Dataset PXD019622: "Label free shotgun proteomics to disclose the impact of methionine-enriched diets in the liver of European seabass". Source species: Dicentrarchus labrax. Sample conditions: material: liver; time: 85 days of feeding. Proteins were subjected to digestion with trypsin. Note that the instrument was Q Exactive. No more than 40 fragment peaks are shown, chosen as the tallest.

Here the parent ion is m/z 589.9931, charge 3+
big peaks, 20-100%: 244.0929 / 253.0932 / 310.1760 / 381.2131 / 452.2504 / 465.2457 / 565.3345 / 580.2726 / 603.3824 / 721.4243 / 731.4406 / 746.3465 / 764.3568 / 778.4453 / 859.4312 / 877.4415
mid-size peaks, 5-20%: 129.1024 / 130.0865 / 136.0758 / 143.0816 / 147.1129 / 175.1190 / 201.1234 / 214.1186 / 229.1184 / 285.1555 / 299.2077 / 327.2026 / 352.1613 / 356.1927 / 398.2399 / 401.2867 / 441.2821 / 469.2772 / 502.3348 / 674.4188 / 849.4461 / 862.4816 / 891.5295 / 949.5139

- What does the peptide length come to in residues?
  It contains 17 residues.

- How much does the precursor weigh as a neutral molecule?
  1766.957 Da; that is (m/z − 1.00728) times 3.

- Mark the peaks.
  * 778.4453 = y8
* 580.2726 = b5
* 877.4415 = b8
* 565.3345 = y5
* 746.3465 = b7-H2O
* 764.3568 = b7
* 452.2504 = y4
* 253.0932 = int HD
* 859.4312 = b8-H2O
* 721.4243 = y7
* 381.2131 = y3
* 310.1760 = y2
* 465.2457 = b4
* 891.5295 = y9
* 201.1234 = a2
* 129.1024 = y1-H2O
* 849.4461 = a8
* 214.1186 = int GGV
* 136.0758 = immonium Y
* 147.1129 = y1
* 229.1184 = b2
* 327.2026 = int LGGV
* 352.1613 = int VHD
* 130.0865 = y1-NH3
* 143.0816 = int AA

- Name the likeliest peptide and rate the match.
  DLVHDPSLLGGVIAAYK, 99%

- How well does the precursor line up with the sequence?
  The error is +0.4 ppm, given a calculated m/z of 589.9928.

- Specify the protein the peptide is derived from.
  Gephyrin (A0A8C4EKL2), residues 41 to 57 (not unique: other genes encoding it, 8).

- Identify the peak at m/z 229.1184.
  What appears at m/z 229.1184 is b2, namely the first 2 residues (DL), charge 1+.

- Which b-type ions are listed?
  b2, b4, b5, b7 and b8.